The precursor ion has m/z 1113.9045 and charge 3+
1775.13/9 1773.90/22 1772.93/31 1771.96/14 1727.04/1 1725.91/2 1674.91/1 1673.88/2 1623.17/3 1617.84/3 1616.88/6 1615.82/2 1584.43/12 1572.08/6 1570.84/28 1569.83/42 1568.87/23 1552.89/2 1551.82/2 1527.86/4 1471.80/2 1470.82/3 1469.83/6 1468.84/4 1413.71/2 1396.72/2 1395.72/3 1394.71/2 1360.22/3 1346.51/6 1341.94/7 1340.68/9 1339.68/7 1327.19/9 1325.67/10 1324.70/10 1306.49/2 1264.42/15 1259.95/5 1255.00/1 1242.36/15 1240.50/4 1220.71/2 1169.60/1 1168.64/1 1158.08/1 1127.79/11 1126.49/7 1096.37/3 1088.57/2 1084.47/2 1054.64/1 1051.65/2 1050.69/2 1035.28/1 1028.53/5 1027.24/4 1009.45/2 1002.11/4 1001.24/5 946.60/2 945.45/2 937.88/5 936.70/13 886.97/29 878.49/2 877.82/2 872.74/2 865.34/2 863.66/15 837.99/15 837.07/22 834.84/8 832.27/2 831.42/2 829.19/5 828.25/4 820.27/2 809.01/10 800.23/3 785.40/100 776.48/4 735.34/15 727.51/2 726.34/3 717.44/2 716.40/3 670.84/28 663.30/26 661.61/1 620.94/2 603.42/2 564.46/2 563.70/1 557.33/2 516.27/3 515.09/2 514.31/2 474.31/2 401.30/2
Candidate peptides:
* (+229.16)-QSAFSNYVNVEFGVPFPNPANDLSDLLR, secure, 99%
Mods: a TMT 6/10/11-plex tag on the N-terminus
Chemical formula: C149[13C]4H228N37[15N]O46
Calculated mass: 3338.6774 Da
Intensity explained: 37%
Bond coverage: 13 of 27
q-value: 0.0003
From protein: Insulin receptor substrate 4 (IRS4, O14654)
Position in protein: 953-980
Precursor neutral mass: 3338.692 Da
Residues whose order the peaks leave open: Q1-F4, S5-V8, P15-F16, P17-A20, S24-R28
Explained peaks:
603.42	y5
716.40	y6
831.42	y7
945.45	y8
1324.70	y12
1568.87	y14
785.40	y14++
834.84	y15++
936.70	y17++
1001.24	y18++
1050.69	y19++
663.30	b4
1126.49	b8
1240.50	b9
1339.68	b10
1468.84	b11
1615.82	b12
837.07	b13++
1771.96	b14
1009.45	b7-H2O
1360.22	b23-H2O++
946.60	y8 iso1
1325.67	y12 iso1

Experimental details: Species: Homo sapiens. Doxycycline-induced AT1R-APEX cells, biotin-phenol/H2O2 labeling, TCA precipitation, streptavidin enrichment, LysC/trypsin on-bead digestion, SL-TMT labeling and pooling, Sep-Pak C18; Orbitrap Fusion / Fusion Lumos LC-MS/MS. Sample conditions: material: cells (streptavidin-enriched proximity-labeled proteins); genotype: doxycycline-inducible AT1R-APEX overexpression; extract: biotin-streptavidin enrichment; method: TMT multiplexed labeling, Orbitrap. Proteins were subjected to digestion with trypsin. Fragmentation type: CID. Fragments were measured at unit resolution, so match them within 0.5 m/z.